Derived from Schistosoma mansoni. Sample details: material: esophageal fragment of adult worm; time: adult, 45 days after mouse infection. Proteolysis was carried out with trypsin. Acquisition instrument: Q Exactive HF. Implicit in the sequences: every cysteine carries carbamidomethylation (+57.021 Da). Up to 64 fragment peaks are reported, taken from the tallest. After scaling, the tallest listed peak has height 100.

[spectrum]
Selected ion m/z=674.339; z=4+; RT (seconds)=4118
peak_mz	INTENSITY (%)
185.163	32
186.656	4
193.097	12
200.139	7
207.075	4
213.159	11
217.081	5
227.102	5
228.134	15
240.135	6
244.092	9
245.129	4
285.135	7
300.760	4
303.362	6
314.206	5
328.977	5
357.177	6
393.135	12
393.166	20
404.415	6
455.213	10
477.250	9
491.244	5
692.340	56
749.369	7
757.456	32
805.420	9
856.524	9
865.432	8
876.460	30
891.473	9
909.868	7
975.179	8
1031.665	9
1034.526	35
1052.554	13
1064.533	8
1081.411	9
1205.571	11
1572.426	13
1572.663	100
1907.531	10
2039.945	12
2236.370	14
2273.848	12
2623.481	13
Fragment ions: 185.163 a2 | 213.159 b2 | 228.134 internal GGI | 244.092 internal EGG | 314.206 b3 | 357.177 internal EGGI | 477.250 y4 | 692.340 y6 | 805.420 y7 | 865.432 b8 | 876.460 y8 | 1034.526 y10 | 1205.571 b12
Proposed sequence: VLTVEDHAPEGGIGDAVSAALSQCGIK
Probability: 0.90
PTMs: only the fixed ones; Bond coverage: 9 of 26; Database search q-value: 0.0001; Order taken from the database: V1-L2, V4-A8, P9-G12, I13-V17, S18-A19, S22-Q23, C24-K27